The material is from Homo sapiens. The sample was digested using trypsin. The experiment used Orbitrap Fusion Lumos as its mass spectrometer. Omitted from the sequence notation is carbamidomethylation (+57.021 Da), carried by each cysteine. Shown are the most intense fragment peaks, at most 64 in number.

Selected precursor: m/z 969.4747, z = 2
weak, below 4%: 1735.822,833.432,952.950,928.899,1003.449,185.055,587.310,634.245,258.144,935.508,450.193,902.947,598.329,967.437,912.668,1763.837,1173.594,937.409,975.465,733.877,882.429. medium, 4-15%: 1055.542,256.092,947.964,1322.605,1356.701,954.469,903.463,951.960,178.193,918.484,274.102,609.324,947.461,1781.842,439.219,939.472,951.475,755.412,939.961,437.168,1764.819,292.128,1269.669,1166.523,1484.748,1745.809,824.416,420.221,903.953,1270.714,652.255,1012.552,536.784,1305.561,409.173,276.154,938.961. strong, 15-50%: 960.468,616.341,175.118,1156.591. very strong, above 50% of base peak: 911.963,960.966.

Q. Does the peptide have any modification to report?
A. No, none.

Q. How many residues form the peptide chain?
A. 17 amino acid residues.

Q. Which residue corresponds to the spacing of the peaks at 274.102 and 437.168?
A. The observed gap, 163.066, agrees with the residue mass of tyrosine (Y), 163.063.

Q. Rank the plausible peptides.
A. DSAYQSITHYRPVSASR
Confidence in the match: near certain, 99%

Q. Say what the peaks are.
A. y(1) = 175.118; b(2)-H2O = 185.055; b(3)-H2O = 256.092; int(VSA) = 258.144; b(3) = 274.102; int(YQ) = 292.128; a(4) = 409.173; y(4) = 420.221; b(4) = 437.168; y(9)^2+ = 536.784; y(10)^2+ = 587.310; y(6)-H2O = 598.329; y(6) = 616.341; b(6)-H2O = 634.245; b(6) = 652.255; y(7)-NH3 = 755.412; y(14)-NH3^2+ = 824.416; b(16)^2+ = 882.429; y(16)-H2O^2+ = 902.947; y(16)-NH3^2+ = 903.463; y(16)^2+ = 911.963; y(8)-NH3 = 918.484; y(8) = 935.508; precursor-H2O^2+ = 960.468; precursor-NH3^2+ = 960.966; b(9) = 1003.449; y(9)-NH3 = 1055.542; y(10)-NH3 = 1156.591; b(10) = 1166.523; y(10) = 1173.594; y(11)-NH3 = 1269.669; b(11) = 1322.605; y(12)-NH3 = 1356.701; y(13)-NH3 = 1484.748; b(16)-H2O = 1745.809; b(16) = 1763.837

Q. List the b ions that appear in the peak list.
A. b3, b4, b6, b9, b10, b11 and b16.

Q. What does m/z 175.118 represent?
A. The annotation at m/z 175.118 is y(1), which stands for the last residue (R), charge 1+.

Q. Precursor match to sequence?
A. Compared with the calculated m/z (969.4768), the error amounts to -2.2 ppm.

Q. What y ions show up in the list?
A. y1, y4, y6, y8, y9, y10 and y16.